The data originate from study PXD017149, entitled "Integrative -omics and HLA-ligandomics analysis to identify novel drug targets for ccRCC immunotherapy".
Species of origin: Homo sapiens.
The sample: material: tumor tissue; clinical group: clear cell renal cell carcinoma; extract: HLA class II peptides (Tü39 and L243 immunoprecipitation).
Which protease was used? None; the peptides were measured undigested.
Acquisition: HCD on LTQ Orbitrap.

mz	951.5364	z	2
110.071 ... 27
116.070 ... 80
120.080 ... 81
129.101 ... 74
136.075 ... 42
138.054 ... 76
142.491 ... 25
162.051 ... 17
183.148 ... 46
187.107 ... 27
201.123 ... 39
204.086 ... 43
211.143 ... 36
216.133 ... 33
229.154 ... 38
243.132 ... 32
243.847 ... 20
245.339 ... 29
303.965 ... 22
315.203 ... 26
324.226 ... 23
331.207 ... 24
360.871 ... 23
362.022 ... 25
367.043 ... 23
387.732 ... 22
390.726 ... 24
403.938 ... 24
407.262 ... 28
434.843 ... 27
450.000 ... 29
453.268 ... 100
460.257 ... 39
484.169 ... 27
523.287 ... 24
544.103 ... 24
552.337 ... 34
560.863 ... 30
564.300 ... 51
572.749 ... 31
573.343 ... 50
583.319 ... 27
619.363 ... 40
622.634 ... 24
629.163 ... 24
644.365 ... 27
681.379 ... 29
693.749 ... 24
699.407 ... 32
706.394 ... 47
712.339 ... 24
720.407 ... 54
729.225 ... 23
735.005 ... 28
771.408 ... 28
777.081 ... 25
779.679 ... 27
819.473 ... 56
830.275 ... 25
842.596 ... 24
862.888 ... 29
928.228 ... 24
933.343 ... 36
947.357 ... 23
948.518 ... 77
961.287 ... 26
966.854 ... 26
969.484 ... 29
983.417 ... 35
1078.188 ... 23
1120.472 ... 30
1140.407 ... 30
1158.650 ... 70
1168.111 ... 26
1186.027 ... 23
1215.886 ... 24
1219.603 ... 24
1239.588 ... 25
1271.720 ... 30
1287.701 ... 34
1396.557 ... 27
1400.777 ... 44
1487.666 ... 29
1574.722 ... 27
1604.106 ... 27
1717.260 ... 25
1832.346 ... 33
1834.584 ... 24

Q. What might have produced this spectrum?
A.
* ISKMLFVEPILEVSSLP 99%

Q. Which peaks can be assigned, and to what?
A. 116.070 y1 | 120.080 imm F | 201.123 b2 | 211.143 y2-H2O | 229.154 y2 | 324.226 internal PIL | 453.268 internal EPIL | 460.257 b4 | 523.287 b9^2 | 552.337 internal PILEV | 573.343 b5 | 720.407 b6 | 819.473 b7 | 948.518 b8 | 1158.650 b10 | 1400.777 b12

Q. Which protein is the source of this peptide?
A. Plasma protease C1 inhibitor (SERPING1, P05155), residues 50 to 66.

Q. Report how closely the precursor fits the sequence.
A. The theoretical m/z is 951.5365, which gives an error of -0.1 ppm.

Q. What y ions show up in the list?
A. y1 and y2.